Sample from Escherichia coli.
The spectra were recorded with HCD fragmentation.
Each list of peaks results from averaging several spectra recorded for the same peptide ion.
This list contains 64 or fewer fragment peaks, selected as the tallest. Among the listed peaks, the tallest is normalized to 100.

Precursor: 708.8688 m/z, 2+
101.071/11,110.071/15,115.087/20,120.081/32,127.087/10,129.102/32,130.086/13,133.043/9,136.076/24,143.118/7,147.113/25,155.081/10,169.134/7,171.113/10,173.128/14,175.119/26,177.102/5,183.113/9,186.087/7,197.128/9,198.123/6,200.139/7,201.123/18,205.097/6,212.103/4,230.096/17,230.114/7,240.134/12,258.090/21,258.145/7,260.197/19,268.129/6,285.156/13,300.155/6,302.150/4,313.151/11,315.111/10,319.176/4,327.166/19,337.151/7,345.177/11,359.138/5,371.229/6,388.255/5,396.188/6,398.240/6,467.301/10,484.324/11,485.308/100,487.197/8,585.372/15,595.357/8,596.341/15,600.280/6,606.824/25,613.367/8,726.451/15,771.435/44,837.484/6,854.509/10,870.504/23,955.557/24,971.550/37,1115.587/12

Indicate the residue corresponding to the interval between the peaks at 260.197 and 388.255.
The gap amounts to 128.058; the matching residue is glutamine (Q) at residue mass 128.059.

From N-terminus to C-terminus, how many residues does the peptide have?
12 residues.

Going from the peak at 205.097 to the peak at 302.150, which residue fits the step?
Subtraction gives 97.053, which matches the residue mass of proline (P) (97.053).

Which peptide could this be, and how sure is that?
FGPC(cam)TQLQPQLK - 99%

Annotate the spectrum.
mz,ion
485.308,y4
120.081,F immonium
129.102,y1-H2O
147.113,y1
606.824,y10++
955.557,y8
260.197,y2
596.341,y5-NH3
726.451,y6
130.086,y1-NH3
1115.587,y9
101.071,Q immonium
467.301,y4-H2O
854.509,y7
315.111,int. GPC(cam)
133.043,C(cam) immonium
487.197,int. PC(cam)TQ
613.367,y5
837.484,y7-NH3
205.097,b2
600.280,int. PC(cam)TQL
371.229,y3-NH3
177.102,a2
359.138,int. PC(cam)T
388.255,y3
302.150,b3

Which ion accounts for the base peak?
Ion y4 is the peak at m/z 485.308: the last 4 residues (PQLK), charge 1+.